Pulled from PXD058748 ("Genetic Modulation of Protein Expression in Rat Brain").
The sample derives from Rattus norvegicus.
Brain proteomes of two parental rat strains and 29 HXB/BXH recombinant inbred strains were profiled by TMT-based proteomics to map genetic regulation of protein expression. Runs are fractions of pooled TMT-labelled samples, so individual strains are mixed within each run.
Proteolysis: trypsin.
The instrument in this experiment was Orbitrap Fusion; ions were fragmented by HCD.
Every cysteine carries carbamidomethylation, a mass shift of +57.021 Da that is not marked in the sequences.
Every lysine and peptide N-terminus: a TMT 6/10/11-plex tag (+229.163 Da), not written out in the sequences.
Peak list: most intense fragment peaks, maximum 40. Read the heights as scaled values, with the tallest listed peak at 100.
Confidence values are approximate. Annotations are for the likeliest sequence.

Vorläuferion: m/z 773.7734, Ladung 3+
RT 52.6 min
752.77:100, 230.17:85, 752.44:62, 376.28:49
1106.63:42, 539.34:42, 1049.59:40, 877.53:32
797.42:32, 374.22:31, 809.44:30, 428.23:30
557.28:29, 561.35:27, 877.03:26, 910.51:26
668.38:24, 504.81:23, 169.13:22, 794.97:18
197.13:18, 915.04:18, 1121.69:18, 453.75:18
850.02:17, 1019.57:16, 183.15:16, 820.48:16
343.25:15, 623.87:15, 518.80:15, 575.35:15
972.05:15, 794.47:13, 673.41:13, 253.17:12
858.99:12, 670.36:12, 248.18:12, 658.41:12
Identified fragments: {"cleaved tag": 230.17, "y1": 376.28, "b2-CH4SO": 428.23, "y2": 539.34, "b3-CH4SO": 557.28, "y3": 668.38, "b4-CH4SO": 670.36, "parent-CH4SO+++": 752.44, "parent-CH4SO+++ iso1": 752.77, "y4": 797.42, "y12++": 850.02, "y5": 910.51, "y14++": 972.05, "y7": 1106.63}
Rank 1: M[Oxidation]DELRPLIPVLEEYK
ID confidence: 0.99
Formula: C100[13C]8H177N21[15N]2O30S | Theoretical neutral mass: 2318.2962 Da | Mass error: +1.0 ppm | Share of listed intensity explained: 53% | Cleavages seen: 8 of 14 | Taxon: Rattus norvegicus | Neutral mass: 2318.298 Da